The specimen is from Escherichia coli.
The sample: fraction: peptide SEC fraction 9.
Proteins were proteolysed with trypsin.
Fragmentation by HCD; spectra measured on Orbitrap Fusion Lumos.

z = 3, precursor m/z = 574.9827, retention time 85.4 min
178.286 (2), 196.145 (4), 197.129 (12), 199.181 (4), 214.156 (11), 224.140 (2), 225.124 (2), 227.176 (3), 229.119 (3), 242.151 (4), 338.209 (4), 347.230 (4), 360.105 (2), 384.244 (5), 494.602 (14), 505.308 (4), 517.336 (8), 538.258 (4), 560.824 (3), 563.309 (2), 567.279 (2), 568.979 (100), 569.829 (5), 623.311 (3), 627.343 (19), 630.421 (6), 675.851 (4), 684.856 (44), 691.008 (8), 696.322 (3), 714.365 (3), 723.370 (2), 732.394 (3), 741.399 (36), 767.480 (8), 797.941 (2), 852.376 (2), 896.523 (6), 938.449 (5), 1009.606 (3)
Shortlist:
* QILDDELEHLGISLK (99%)
Modifications: none; Elemental formula: C76H127N19O26; Explained intensity: 91%; Protein's organism: Escherichia coli; Measured neutral mass: 1721.926 Da; Order taken from the database: G11-I12, S13-K15
Ion assignments: 199.181 (IL-CO internal) | 214.156 (a2) | 224.140 (b2-H2O) | 225.124 (b2-NH3) | 227.176 (IL internal) | 229.119 (LD internal) | 242.151 (b2) | 338.209 (b3-NH3) | 347.230 (y3) | 360.105 (DDE internal) | 384.244 (y7²⁺) | 494.602 (y13³⁺) | 505.308 (y9²⁺) | 517.336 (y5) | 538.258 (b9-H2O²⁺) | 560.824 (y10-H2O²⁺) | 567.279 (b5-H2O) | 568.979 (parent-H2O³⁺) | 569.829 (y10²⁺) | 623.311 (b11-H2O²⁺) | 627.343 (y11²⁺) | 630.421 (y6) | 675.851 (y12-H2O²⁺) | 684.856 (y12²⁺) | 696.322 (b6-H2O) | 723.370 (b13-H2O²⁺) | 732.394 (y13-H2O²⁺) | 741.399 (y13²⁺) | 767.480 (y7) | 797.941 (y14²⁺) | 896.523 (y8) | 938.449 (b8-H2O) | 1009.606 (y9)